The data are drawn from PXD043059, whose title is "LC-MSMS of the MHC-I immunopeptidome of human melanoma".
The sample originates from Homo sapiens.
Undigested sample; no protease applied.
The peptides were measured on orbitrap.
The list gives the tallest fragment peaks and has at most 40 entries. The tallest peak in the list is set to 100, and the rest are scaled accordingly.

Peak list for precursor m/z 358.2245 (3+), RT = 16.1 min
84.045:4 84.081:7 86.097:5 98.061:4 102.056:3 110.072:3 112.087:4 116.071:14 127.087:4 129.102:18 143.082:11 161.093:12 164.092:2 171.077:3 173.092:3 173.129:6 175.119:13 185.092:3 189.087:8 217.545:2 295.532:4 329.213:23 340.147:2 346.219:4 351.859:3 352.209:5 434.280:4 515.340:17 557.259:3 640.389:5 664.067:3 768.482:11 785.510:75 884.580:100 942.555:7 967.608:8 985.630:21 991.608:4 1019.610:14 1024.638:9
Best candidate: STVKQVVRR 99%
PTMs: none
Elemental formula: C45H85N17O13
Monoisotopic mass: 1071.6513 Da
Precursor mass error: +0.4 ppm
Explained intensity: 67%
Bonds covered: 5 of 8
Source protein: Serine/threonine-protein kinase ULK1 (ULK1, O75385)
Species: Homo sapiens
Measured neutral mass: 1071.652 Da
Residues whose order the peaks leave open: Q5-R8
Marked peaks:
84.045 4 Q-NH3 immonium
84.081 7 K-NH3 immonium
86.097 5 unassigned
98.061 4 unassigned
102.056 3 unassigned
110.072 3 unassigned
112.087 4 R-NH3 immonium
116.071 14 unassigned
127.087 4 unassigned
129.102 18 unassigned
143.082 11 unassigned
161.093 12 a(2)
164.092 2 unassigned
171.077 3 b(2)-H2O
173.092 3 unassigned
173.129 6 unassigned
175.119 13 y(1)
185.092 3 unassigned
189.087 8 b(2)
217.545 2 unassigned
295.532 4 y(7)^3
329.213 23 y(5)^2
340.147 2 unassigned
346.219 4 unassigned
351.859 3 unassigned
352.209 5 unassigned
434.280 4 y(7)-NH3^2
515.340 17 unassigned
557.259 3 unassigned
640.389 5 y(5)-NH3
664.067 3 unassigned
768.482 11 y(6)-NH3
785.510 75 y(6)
884.580 100 y(7)
942.555 7 unassigned
967.608 8 y(8)-H2O
985.630 21 y(8)
991.608 4 unassigned
1019.610 14 unassigned
1024.638 9 unassigned